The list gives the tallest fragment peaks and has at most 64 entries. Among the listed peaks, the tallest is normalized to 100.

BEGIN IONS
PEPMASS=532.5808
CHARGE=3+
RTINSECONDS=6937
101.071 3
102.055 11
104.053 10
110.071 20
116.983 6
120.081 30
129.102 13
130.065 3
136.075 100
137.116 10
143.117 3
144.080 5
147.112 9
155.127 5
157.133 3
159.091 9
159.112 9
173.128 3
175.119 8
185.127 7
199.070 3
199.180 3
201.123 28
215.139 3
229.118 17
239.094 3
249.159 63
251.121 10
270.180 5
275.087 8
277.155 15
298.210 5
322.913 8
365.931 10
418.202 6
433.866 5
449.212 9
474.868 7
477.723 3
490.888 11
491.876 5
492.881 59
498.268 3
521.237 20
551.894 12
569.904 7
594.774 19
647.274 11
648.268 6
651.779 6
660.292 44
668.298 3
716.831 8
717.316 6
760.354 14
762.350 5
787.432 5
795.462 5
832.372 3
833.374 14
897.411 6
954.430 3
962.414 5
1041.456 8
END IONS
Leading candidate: YIMFSGHLNDNER
Probability: 99%
Alternatives: none close
PTMs: none
Chemical formula: C69H102N20O22S
Mass error: +0.5 ppm
Matched intensity: 54%
Bonds covered: 10 of 12
Protein match: Importin-9 (IPO9, Q96P70)
Location: 1021-1033
Species: Homo sapiens
Observed mass: 1594.721 Da
Residues the ladder does not order: N9-D10, N11-E12
Fragment matches: 102.06 immonium E | 104.05 immonium M | 110.07 immonium H | 120.08 immonium F | 136.08 immonium Y | 175.12 y1 | 249.16 a2 | 277.16 b2 | 418.20 y3 | 449.21 y7²⁺ | 477.72 y8²⁺ | 521.24 y9²⁺ | 594.77 y10²⁺ | 647.27 y5 | 651.78 y11-NH3²⁺ | 660.29 y11²⁺ | 716.83 y12²⁺ | 760.35 y6 | 897.41 y7 | 954.43 y8 | 1041.46 y9

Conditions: The specimen is from Homo sapiens. Conditions of this sample: material: breast tumour tissue (FFPE) spiked with super-SILAC mix. Fragmentation: HCD.